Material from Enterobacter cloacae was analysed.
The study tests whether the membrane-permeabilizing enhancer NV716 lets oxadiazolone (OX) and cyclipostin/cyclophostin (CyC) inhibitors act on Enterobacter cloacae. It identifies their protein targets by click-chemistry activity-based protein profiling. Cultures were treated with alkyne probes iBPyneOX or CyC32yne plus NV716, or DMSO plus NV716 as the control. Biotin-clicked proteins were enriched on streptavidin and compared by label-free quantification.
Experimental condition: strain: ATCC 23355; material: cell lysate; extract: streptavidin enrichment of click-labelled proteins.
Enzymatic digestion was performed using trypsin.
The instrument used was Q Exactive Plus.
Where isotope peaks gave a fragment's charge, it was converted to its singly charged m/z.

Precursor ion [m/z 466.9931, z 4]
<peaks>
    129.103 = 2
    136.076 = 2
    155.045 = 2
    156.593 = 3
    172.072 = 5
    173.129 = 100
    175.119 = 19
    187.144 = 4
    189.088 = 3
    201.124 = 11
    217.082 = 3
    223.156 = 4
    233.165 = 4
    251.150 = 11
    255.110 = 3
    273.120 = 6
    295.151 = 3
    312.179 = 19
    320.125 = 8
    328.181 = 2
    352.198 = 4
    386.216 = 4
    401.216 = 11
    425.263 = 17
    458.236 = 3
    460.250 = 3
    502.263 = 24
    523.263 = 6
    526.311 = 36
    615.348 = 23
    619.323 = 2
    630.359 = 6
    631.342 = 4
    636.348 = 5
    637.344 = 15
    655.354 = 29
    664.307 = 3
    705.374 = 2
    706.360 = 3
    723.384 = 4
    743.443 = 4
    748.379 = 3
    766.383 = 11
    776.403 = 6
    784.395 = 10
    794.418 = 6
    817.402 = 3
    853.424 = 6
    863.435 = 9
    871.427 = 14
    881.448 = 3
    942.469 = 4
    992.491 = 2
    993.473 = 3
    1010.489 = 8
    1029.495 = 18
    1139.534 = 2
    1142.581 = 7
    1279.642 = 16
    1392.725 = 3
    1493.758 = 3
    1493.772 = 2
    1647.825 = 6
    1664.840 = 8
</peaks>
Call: SLGNTLHLSASEETIHR, 0.99
Mods: none; Elemental formula: C78H129N25O28; Error: -0.3 ppm; Explained intensity: 71%; Backbone bonds with an ion: 14 of 16; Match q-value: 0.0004; Measured neutral mass: 1863.943 Da; Order not fixed by the main ion series: S1-L2, G3-N4
Peak labels:
- y2 2+, 156.593
- int GN, 172.072
- a2, 173.129
- y1, 175.119
- int SE-CO, 189.088
- b2, 201.124
- int SE, 217.082
- int LH-CO, 223.156
- int LH, 251.150
- int GNT-H2O, 255.110
- int GNT, 273.120
- y2-NH3, 295.151
- y2, 312.179
- y5 2+, 328.181
- int TLH, 352.198
- y3, 425.263
- y4, 526.311
- y5-H2O, 637.344
- y5, 655.354
- b7-H2O, 705.374
- b7-NH3, 706.360
- b7, 723.384
- y6-H2O, 766.383
- y6, 784.395
- y7-H2O, 853.424
- y7, 871.427
- y8, 942.469
- y9, 1029.495
- y10, 1142.581
- y11, 1279.642
- y12, 1392.725
- y13, 1493.772
- y15-NH3, 1647.825
- y15, 1664.840